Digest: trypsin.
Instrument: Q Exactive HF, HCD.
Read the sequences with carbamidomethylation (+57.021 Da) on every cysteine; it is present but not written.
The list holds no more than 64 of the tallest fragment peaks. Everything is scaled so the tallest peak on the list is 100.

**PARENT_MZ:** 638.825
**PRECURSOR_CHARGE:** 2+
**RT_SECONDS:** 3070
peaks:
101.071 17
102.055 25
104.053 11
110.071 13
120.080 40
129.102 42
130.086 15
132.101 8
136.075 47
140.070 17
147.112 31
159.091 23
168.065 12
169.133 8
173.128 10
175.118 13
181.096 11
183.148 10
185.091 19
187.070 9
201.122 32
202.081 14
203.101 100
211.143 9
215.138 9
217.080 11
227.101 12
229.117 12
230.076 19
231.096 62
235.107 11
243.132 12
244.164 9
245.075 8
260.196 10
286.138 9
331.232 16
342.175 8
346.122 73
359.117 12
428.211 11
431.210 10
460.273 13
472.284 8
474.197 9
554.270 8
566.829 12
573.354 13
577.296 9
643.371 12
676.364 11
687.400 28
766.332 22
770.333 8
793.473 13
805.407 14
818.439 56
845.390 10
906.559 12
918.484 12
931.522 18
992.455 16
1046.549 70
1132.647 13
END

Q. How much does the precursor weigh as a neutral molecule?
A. 1275.635 Da, obtained as 2 × (m/z − 1.00728).

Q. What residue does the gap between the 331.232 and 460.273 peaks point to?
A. The spacing of 129.041 matches glutamate (E), whose residue mass is 129.043.

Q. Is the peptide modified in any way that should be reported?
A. No, nothing to report.

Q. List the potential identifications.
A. TEDIMNLEAIK
Confidence: very high, 99%

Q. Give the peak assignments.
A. 102.055 = immonium E | 104.053 = immonium M | 129.102 = y1-18 | 130.086 = y1-17 | 147.112 = y1 | 201.122 = int DI-28 | 203.101 = a2 | 215.138 = int LE-28 | 217.080 = int ED-28 | 229.117 = int DI | 231.096 = b2 | 243.132 = int LE | 245.075 = int ED | 260.196 = y2 | 331.232 = y3 | 346.122 = b3 | 428.211 = int NLEA | 460.273 = y4 | 474.197 = int DIMN | 573.354 = y5 | 687.400 = y6 | 818.439 = y7 | 931.522 = y8 | 1046.549 = y9

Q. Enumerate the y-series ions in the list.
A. y1, y2, y3, y4, y5, y6, y7, y8 and y9.

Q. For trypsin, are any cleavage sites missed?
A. Zero.

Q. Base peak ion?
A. Peak at m/z 203.101, assigned a2: the first 2 residues (TE), charge 1+, minus CO.